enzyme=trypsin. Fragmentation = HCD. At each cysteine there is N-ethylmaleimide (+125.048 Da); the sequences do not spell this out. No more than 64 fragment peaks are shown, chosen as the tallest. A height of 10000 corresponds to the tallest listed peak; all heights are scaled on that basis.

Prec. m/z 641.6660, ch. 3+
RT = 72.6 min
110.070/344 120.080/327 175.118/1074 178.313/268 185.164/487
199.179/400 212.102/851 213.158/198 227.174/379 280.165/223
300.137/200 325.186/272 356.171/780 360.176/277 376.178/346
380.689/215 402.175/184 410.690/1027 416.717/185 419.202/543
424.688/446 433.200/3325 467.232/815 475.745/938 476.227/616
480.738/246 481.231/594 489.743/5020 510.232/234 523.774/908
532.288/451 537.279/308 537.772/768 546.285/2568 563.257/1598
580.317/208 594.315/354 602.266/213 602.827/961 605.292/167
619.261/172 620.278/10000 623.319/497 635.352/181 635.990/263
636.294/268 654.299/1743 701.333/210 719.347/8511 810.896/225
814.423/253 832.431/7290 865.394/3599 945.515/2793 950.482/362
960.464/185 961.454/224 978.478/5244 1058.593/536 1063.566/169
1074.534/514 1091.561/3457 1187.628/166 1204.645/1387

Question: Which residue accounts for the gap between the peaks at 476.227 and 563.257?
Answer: The step is 87.030; serine (S) has residue mass 87.032 and matches it.

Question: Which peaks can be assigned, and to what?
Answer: y1 at 175.12, y3 at 476.23, y4 at 563.26, y5 at 620.28, y6 at 719.35, y6^2 at 360.18, y7 at 832.43, y7^2 at 416.72, y8 at 945.52, y9 at 1058.59, y11^2 at 635.35, b3 at 356.17, b6 at 654.30, b7^2 at 376.18, b8 at 865.39, b8^2 at 433.20, b9 at 978.48, b9^2 at 489.74, b10 at 1091.56, b10^2 at 546.29, b11 at 1204.65, b11^2 at 602.83, y5-H2O at 602.27, y6-H2O at 701.33, y7-H2O at 814.42, b6-H2O at 636.29, b8-NH3^2 at 424.69, b9-H2O at 960.46, b9-NH3 at 961.45, b9-H2O^2 at 480.74, b9-NH3^2 at 481.23, b10-NH3 at 1074.53, b10-H2O^2 at 537.28, b10-NH3^2 at 537.77, b11-NH3 at 1187.63, b11-NH3^2 at 594.32, a9 at 950.48, a10 at 1063.57, precursor-NH3^3 at 635.99, int LV-CO at 185.16, int LL-CO at 199.18, int NP at 212.10, int LV at 213.16, int LL at 227.17, int PNL at 325.19, int PSNPN at 510.23, imm(H) at 110.07, imm(F) at 120.08

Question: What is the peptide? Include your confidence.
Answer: AFHPSNPNLLLVGSWDR
Confidence: 99%